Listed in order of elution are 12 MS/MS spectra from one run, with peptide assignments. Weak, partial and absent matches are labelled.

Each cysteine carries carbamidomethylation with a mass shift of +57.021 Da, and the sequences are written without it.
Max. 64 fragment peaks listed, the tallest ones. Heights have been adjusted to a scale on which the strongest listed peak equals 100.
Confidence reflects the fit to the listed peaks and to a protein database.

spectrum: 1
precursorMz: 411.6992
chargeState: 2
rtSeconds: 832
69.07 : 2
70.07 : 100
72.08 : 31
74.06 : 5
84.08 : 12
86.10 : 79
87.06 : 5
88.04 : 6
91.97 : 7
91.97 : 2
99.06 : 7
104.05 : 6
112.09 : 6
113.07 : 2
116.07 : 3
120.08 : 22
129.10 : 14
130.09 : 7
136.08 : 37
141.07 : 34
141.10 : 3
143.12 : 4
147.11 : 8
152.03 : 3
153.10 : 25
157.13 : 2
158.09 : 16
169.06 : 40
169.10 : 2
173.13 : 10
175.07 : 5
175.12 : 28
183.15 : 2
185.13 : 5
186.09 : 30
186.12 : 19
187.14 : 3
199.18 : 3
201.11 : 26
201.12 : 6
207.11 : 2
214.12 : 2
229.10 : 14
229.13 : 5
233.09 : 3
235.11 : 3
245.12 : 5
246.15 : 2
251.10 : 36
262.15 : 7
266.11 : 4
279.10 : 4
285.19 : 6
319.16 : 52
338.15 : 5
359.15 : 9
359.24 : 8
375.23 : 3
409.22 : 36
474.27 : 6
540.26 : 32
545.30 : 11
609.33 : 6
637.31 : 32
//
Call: ANPMFSR - 90%
Modifications: none | Bond coverage: 5 of 6
Annotation: 70.07 is imm. P; 87.06 is imm. N; 104.05 is imm. M; 112.09 is imm. R-17; 120.08 is imm. F; 158.09 is a2; 169.06 is b2-17; 175.12 is y1; 186.09 is b2; 201.11 is int. PM-28; 207.11 is int. FS-28; 229.10 is int. PM; 235.11 is int. FS; 245.12 is y2-17; 262.15 is y2; 266.11 is b3-17; 319.16 is y5^2+; 409.22 is y3; 540.26 is y4; 637.31 is y5

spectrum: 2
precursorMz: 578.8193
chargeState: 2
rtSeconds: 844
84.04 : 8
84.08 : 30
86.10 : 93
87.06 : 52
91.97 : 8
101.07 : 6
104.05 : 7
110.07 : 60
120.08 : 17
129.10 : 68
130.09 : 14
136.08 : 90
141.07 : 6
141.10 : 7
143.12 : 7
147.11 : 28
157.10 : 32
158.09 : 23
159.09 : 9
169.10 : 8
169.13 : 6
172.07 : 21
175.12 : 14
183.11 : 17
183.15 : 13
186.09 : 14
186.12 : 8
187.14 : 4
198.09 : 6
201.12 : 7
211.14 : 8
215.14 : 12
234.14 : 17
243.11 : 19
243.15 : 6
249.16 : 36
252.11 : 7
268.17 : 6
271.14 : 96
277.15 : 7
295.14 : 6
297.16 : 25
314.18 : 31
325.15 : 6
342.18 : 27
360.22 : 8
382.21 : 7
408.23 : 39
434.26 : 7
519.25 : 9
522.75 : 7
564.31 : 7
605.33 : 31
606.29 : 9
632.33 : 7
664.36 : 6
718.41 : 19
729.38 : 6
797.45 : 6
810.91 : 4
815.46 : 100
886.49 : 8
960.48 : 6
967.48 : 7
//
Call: unidentified

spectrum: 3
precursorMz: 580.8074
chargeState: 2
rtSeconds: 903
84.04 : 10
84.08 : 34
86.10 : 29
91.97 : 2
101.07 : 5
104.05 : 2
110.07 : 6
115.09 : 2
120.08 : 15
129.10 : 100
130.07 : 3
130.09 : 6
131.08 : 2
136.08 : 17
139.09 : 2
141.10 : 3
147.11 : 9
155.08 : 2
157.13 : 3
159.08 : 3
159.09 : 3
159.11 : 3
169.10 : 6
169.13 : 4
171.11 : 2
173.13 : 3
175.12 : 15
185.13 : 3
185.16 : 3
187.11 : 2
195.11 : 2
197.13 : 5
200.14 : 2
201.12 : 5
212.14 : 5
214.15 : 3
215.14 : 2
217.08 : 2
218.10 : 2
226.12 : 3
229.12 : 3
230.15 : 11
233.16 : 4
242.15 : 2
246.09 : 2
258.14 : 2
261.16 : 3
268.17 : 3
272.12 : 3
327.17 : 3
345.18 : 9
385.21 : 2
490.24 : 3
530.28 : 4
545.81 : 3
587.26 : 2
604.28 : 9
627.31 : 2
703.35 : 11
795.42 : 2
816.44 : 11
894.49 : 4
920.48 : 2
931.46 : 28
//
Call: TKDLVNWER - 99%
Modifications: none | Bond coverage: 7 of 8
Annotation: 84.04 is imm. E-18; 84.08 is imm. K-17; 86.10 is imm. L/I; 159.09 is imm. W; 175.12 is y1; 212.14 is b2-18; 230.15 is b2; 327.17 is b3-18; 345.18 is b3; 490.24 is y3; 530.28 is y8^2+; 587.26 is y4-17; 604.28 is y4; 703.35 is y5; 816.44 is y6; 931.46 is y7

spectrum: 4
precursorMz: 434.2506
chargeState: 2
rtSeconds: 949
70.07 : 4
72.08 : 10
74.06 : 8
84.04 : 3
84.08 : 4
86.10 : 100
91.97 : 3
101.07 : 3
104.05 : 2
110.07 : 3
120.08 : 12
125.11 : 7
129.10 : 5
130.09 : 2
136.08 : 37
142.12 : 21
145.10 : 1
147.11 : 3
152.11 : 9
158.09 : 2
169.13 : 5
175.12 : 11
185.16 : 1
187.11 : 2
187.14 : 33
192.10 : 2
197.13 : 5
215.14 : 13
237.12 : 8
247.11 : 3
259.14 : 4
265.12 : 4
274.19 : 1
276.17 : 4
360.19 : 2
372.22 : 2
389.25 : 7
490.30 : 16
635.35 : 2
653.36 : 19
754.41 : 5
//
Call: LTYTLTR - 98%
Modifications: none | Bond coverage: 6 of 6
Annotation: 74.06 is imm. T; 86.10 is imm. L/I; 136.08 is imm. Y; 158.09 is y1-17; 175.12 is y1; 187.14 is a2; 197.13 is b2-18; 215.14 is b2; 237.12 is int. TY-28; 247.11 is int. TY-18; 259.14 is y2-17; 265.12 is int. TY; 276.17 is y2; 360.19 is b3-18; 372.22 is y3-17; 389.25 is y3; 490.30 is y4; 635.35 is y5-18; 653.36 is y5; 754.41 is y6

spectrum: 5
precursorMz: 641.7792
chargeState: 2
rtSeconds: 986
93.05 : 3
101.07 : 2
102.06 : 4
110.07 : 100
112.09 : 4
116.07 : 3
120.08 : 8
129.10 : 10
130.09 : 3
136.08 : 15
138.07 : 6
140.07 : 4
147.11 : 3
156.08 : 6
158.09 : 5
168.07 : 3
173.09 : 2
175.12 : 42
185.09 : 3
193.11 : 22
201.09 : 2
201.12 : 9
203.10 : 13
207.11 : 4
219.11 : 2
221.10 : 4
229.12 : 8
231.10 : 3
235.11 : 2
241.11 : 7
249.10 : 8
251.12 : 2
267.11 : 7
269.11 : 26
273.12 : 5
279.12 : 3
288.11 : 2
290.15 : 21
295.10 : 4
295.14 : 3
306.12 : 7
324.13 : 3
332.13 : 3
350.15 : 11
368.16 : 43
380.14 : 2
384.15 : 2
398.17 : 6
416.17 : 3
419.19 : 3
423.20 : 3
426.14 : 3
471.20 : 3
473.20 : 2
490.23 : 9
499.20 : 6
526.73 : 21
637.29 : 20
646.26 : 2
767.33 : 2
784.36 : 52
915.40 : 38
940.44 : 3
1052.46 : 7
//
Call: TEHMFFAEDR - 98%
Modifications: none | Bond coverage: 8 of 9
Annotation: 102.06 is imm. E; 110.07 is imm. H; 112.09 is imm. R-17; 120.08 is imm. F; 158.09 is y1-17; 173.09 is int. AE-28; 175.12 is y1; 201.09 is int. AE; 203.10 is a2; 219.11 is int. FA; 231.10 is b2; 241.11 is int. HM-28; 249.10 is int. EH-18; 251.12 is int. MF-28; 267.11 is int. EH; 269.11 is int. HM; 273.12 is y2-17; 279.12 is int. MF; 290.15 is y2; 295.14 is int. FF; 350.15 is b3-18; 368.16 is b3; 416.17 is int. HMF; 419.19 is y3; 471.20 is a4; 473.20 is y4-17; 490.23 is y4; 499.20 is b4; 526.73 is y8^2+; 637.29 is y5; 646.26 is b5; 767.33 is y6-17; 784.36 is y6; 915.40 is y7; 1052.46 is y8

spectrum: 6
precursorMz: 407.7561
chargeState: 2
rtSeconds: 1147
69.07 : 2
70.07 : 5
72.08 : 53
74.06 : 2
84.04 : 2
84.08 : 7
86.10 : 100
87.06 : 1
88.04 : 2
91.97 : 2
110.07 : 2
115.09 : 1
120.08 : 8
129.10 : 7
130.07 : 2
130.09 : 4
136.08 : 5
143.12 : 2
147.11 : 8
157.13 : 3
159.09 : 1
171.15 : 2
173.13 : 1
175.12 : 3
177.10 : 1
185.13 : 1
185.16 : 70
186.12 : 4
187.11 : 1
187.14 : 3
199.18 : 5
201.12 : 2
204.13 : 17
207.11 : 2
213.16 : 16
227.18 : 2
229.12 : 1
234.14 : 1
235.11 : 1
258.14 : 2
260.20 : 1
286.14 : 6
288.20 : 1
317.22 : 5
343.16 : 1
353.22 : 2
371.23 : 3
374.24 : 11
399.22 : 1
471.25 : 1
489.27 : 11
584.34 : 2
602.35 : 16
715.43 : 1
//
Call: VILDNLK - 30%; VLIDNIK - 30%; VILDNIK - 30%
The sequence fits with Ile and with Leu.
Annotation (top candidate): 72.08 is imm. V; 84.08 is imm. K-17; 86.10 is imm. L/I; 87.06 is imm. N; 88.04 is imm. D; 129.10 is y1-18; 130.09 is y1-17; 147.11 is y1; 185.16 is a2; 199.18 is int. IL-28; 201.12 is int. LD-28; 213.16 is b2; 227.18 is int. IL; 229.12 is int. LD; 260.20 is y2; 343.16 is int. LDN; 374.24 is y3; 471.25 is y4-18; 489.27 is y4; 584.34 is y5-18; 602.35 is y5; 715.43 is y6

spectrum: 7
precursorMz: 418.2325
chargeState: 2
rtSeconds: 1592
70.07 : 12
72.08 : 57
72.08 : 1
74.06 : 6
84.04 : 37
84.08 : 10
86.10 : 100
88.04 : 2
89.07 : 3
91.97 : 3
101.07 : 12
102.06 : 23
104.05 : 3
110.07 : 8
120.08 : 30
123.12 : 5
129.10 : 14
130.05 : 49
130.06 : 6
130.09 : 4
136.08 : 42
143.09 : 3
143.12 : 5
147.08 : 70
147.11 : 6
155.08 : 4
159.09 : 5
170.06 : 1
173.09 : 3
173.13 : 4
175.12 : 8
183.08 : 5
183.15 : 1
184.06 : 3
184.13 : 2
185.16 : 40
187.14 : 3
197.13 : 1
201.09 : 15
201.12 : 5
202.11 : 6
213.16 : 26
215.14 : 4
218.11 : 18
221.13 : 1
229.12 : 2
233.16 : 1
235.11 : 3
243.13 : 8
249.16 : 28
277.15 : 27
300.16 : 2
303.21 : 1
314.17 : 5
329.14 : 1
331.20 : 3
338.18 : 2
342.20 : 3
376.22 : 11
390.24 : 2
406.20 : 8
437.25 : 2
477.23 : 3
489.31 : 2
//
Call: VLYLEAQ - 30%; other - 70%
Annotation: 72.08 is imm. V; 84.04 is imm. E-18; 86.10 is imm. L/I; 101.07 is imm. Q; 102.06 is imm. E; 130.05 is y1-17; 136.08 is imm. Y; 147.08 is y1; 185.16 is a2; 201.09 is y2-17; 213.16 is b2; 215.14 is int. LE-28; 218.11 is y2; 243.13 is int. LE; 249.16 is int. LY-28; 277.15 is int. LY; 314.17 is int. LEA; 329.14 is y3-18; 376.22 is b3; 390.24 is int. LYL; 406.20 is int. YLE; 477.23 is int. YLEA; 489.31 is b4

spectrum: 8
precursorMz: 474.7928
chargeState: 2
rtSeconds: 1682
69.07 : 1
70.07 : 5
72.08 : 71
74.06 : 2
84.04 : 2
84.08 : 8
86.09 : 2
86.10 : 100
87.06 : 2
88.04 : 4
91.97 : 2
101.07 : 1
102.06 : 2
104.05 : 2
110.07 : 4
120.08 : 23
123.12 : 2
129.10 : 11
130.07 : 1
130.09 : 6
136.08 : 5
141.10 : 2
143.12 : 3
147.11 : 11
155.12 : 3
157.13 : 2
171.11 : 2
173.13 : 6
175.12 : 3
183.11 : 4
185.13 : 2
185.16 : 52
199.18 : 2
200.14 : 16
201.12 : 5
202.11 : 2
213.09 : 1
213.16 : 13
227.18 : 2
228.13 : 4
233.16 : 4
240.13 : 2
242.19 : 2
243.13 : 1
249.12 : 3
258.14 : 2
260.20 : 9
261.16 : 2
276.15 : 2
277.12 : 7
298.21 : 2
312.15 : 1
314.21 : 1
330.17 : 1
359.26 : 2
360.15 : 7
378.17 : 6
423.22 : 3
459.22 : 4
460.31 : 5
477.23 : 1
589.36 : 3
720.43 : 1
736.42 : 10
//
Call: VLFETVLK - 95%
Modifications: none | Bond coverage: 6 of 7
Annotation: 72.08 is imm. V; 74.06 is imm. T; 84.04 is imm. E-18; 84.08 is imm. K-17; 86.10 is imm. L/I; 102.06 is imm. E; 120.08 is imm. F; 129.10 is y1-18; 130.09 is y1-17; 147.11 is y1; 173.13 is int. TV-28; 183.11 is int. TV-18; 185.16 is a2; 201.12 is int. TV; 213.16 is b2; 233.16 is int. LF-28; 242.19 is y2-18; 249.12 is int. FE-28; 260.20 is y2; 261.16 is int. LF; 277.12 is int. FE; 312.15 is int. ETV-18; 314.21 is int. TVL; 330.17 is int. ETV; 359.26 is y3; 360.15 is int. FET-18; 378.17 is int. FET; 460.31 is y4; 477.23 is int. FETV; 589.36 is y5; 736.42 is y6

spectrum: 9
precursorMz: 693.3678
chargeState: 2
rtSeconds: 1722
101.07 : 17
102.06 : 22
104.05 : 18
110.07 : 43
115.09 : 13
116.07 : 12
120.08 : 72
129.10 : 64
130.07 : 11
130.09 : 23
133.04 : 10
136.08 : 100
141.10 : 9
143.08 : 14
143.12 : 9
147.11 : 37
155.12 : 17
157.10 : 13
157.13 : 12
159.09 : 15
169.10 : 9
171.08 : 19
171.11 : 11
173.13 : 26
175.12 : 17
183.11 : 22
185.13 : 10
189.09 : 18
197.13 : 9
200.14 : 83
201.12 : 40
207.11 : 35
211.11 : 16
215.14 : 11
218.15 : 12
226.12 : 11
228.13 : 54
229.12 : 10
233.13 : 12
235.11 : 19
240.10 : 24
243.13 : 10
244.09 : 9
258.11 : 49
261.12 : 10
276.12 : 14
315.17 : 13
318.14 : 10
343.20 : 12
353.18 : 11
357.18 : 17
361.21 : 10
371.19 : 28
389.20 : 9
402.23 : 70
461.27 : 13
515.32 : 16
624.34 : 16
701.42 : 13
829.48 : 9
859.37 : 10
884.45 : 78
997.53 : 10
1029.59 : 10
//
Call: STSLLPYYGGSLK - 95%
Modifications: none | Bond coverage: 7 of 12
Annotation: 129.10 is y1-18; 130.09 is y1-17; 136.08 is imm. Y; 147.11 is y1; 171.08 is b2-18; 189.09 is b2; 258.11 is b3-18; 276.12 is b3; 315.17 is int. GGSL; 361.21 is a4; 371.19 is b4-18; 389.20 is b4; 461.27 is y5; 624.34 is y6; 884.45 is y8; 997.53 is y9

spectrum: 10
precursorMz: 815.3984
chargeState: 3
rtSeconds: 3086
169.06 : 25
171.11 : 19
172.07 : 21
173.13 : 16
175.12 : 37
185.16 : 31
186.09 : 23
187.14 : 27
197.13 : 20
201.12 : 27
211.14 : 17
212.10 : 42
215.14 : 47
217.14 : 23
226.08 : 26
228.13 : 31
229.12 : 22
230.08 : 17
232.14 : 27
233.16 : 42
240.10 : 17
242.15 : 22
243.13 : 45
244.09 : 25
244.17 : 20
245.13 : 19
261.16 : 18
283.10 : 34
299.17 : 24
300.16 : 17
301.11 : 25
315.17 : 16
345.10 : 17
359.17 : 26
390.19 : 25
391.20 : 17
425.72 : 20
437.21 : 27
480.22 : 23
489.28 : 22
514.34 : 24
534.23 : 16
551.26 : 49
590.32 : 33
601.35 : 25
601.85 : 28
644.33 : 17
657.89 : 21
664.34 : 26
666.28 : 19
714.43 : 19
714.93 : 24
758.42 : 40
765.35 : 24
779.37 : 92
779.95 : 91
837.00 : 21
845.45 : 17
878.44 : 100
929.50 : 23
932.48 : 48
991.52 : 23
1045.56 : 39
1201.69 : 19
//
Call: not identified

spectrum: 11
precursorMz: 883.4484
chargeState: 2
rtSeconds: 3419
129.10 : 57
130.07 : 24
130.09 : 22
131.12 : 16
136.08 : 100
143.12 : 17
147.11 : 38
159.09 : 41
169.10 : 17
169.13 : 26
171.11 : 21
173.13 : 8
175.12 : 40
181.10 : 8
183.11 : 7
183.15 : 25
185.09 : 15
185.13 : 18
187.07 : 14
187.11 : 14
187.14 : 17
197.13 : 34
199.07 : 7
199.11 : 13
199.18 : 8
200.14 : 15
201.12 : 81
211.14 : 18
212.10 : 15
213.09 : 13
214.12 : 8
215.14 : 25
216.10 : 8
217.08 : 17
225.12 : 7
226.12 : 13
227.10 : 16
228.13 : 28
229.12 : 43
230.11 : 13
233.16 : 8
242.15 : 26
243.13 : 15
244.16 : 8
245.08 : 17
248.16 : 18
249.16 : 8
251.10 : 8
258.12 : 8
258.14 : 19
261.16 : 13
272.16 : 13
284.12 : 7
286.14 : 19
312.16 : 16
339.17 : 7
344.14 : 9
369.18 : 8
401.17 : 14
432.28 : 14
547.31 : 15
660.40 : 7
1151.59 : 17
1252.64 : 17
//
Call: DLNGLTSEEFLDALTK - 80%; other - 20%
Annotation: 129.10 is y1-18; 130.09 is y1-17; 147.11 is y1; 201.12 is a2; 229.12 is b2; 248.16 is y2; 432.28 is y4; 547.31 is y5; 660.40 is y6

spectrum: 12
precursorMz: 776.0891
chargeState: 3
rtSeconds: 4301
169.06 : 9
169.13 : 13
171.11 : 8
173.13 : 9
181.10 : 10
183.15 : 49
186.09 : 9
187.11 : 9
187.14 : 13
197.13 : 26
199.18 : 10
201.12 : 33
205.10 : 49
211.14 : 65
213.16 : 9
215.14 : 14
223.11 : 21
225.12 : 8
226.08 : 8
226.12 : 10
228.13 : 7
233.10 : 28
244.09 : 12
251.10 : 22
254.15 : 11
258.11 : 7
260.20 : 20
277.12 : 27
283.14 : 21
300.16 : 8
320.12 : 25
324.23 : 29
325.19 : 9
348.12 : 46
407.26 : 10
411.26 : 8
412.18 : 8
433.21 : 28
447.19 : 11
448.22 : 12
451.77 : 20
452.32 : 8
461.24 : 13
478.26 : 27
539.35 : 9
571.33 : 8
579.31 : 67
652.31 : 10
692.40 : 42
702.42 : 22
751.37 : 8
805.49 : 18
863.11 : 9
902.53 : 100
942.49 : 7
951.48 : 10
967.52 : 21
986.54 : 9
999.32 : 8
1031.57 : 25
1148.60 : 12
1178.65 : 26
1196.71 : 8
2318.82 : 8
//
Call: none found

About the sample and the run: Protease used: trypsin. Acquired on Q Exactive with HCD.